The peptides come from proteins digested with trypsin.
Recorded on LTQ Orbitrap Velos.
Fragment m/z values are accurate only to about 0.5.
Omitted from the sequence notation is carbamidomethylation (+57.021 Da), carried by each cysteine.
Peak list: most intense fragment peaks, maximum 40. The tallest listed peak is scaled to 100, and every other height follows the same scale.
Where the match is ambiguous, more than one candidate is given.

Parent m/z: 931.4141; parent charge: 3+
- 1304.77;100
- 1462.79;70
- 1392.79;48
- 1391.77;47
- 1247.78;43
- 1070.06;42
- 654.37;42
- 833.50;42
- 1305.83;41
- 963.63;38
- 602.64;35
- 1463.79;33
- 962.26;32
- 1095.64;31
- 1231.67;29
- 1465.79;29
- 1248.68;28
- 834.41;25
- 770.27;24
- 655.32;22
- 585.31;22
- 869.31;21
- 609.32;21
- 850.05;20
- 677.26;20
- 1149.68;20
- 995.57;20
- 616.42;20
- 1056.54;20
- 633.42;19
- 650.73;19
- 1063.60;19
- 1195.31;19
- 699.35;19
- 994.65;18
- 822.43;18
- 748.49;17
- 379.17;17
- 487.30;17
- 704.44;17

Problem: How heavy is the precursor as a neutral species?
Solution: Evaluating 3 × (m/z − 1.00728) gives 2791.220 Da.

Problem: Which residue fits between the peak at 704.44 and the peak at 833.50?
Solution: Measured gap 129.06 versus residue mass 129.04: a match to glutamate (E).

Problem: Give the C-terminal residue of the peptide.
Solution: R = arginine.

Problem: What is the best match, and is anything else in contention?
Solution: WENSHPDEVHVASGPSTEEASGWQR (confident)

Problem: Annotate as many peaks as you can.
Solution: 1304.77 y12+, 1462.79 y14+, 1392.79 y13+ iso1, 1391.77 y13+, 1247.78 y11+, 1070.06 y20++, 654.37 b5+, 833.50 y7+, 1305.83 y12+ iso1, 1463.79 y14+ iso1, 1231.67 b10+, 1248.68 y11+ iso1, 834.41 y7+ iso1, 655.32 b5+ iso1, 850.05 y16++, 995.57 b8+, 616.42 y5-NH3+ or b10++, 633.42 y5+, 1063.60 y9+, 704.44 y6+